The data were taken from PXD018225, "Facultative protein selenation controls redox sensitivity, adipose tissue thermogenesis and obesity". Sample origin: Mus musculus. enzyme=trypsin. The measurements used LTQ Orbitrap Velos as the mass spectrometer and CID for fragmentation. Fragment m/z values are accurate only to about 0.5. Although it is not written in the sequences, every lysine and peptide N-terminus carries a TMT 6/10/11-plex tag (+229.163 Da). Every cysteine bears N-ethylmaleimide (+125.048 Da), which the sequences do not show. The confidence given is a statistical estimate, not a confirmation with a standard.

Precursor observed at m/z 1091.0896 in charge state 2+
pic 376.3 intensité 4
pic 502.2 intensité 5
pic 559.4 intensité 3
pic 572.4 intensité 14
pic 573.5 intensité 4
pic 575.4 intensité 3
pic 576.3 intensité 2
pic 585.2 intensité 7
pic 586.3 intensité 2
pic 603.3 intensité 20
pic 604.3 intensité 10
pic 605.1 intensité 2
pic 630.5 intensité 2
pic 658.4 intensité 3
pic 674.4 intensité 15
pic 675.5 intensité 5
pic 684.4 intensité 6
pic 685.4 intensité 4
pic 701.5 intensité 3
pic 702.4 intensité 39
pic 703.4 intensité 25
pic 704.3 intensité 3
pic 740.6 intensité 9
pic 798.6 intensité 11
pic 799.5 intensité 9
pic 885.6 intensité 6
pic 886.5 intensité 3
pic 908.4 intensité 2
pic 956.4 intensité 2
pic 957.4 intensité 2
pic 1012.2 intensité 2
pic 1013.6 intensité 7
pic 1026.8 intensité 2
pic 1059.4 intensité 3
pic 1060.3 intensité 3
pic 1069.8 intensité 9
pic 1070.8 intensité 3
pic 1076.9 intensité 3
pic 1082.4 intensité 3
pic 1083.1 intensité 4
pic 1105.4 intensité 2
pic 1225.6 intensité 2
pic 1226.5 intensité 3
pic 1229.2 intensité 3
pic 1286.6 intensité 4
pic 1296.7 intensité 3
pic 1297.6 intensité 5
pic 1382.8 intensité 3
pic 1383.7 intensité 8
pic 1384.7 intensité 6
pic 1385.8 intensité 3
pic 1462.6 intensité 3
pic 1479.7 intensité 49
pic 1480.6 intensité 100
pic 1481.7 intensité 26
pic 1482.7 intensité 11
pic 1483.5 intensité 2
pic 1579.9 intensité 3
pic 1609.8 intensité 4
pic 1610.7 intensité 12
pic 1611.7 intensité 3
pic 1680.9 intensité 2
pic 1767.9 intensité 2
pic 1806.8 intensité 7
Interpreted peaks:
| m/z | ion |
|---|---|
| 376.3 | y1 |
| 572.4 | y3 |
| 701.5 | y4 |
| 798.6 | y5 |
| 885.6 | y6 |
| 956.4 | y7 |
| 1382.8 | y10 |
| 1479.7 | y11 |
| 740.6 | y11²⁺ |
| 502.2 | b3 |
| 603.3 | b4 |
| 702.4 | b5 |
| 1225.6 | b9 |
| 1296.7 | b10 |
| 1383.7 | b11 |
| 1480.6 | b12 |
| 1609.8 | b13 |
| 585.2 | b4-H2O |
| 575.4 | a4 |
| 674.4 | a5 |
| 573.5 | y3 M+1 |
| 604.3 | b4 M+1 |
| 886.5 | y6 M+1 |
| 1384.7 | b11 M+1 |
| 1481.7 | b12 M+1 |
Candidate: GQSTVPPCTASPEPVK, 0.99
Theoretical neutral mass: 2180.1553 Da | Intensity explained: 67% | Backbone bonds with an ion: 10 of 15 | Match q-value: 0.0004 | Source protein: Microtubule-associated protein 4 (Map4, P27546) | Protein positions: 588-603 | Species: Mus musculus | Precursor neutral mass: 2180.165 Da | Residues whose order the peaks leave open: G1-S3, P7-T9, P14-V15